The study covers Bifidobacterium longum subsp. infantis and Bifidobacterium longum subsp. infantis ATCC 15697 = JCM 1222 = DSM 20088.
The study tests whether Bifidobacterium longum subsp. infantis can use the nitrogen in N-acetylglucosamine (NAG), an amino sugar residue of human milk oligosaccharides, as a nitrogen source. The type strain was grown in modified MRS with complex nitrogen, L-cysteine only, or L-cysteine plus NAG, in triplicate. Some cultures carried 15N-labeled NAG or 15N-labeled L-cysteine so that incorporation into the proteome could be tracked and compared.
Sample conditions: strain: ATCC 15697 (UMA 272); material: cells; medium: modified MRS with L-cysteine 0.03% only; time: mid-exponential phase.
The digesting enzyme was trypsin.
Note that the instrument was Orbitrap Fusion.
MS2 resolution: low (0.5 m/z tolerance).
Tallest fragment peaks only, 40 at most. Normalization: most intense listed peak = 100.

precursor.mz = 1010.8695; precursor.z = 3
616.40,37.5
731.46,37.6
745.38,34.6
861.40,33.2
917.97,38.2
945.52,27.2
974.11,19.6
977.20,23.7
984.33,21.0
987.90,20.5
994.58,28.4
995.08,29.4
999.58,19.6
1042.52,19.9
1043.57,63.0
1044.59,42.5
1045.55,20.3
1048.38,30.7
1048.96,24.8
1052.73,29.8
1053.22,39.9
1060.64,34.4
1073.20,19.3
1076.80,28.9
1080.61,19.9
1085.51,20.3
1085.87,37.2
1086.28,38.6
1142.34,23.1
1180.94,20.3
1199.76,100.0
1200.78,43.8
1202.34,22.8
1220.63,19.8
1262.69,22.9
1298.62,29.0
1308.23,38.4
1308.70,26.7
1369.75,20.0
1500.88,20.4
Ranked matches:
* GIAQTSLDTGVPVLFGVLTTDSIEQAIER - highly likely
PTMs: none; Precursor mass error: -1.8 ppm; Backbone bonds with an ion: 7 of 28; Protein's organism: Bifidobacterium longum; Measured neutral mass: 3029.587 Da; Stretches of unproven order: G1-L7, D8-V11, P12-L18, S22-I23, Q25-R29
Identified fragments:
616.40,37.5 = y5
731.46,37.6 = ?
745.38,34.6 = y6
861.40,33.2 = ?
917.97,38.2 = ?
945.52,27.2 = y8
974.11,19.6 = ?
977.20,23.7 = b20-18(2+)
984.33,21.0 = ?
987.90,20.5 = ?
994.58,28.4 = y18(2+)
995.08,29.4 = ?
999.58,19.6 = ?
1042.52,19.9 = y9-18
1043.57,63.0 = b11 or b21(2+)
1044.59,42.5 = ?
1045.55,20.3 = ?
1048.38,30.7 = ?
1048.96,24.8 = ?
1052.73,29.8 = ?
1053.22,39.9 = ?
1060.64,34.4 = y9
1073.20,19.3 = ?
1076.80,28.9 = ?
1080.61,19.9 = ?
1085.51,20.3 = ?
1085.87,37.2 = ?
1086.28,38.6 = ?
1142.34,23.1 = ?
1180.94,20.3 = y22(2+)
1199.76,100.0 = ?
1200.78,43.8 = ?
1202.34,22.8 = ?
1220.63,19.8 = ?
1262.69,22.9 = y11
1298.62,29.0 = b26-18(2+)
1308.23,38.4 = ?
1308.70,26.7 = ?
1369.75,20.0 = ?
1500.88,20.4 = ?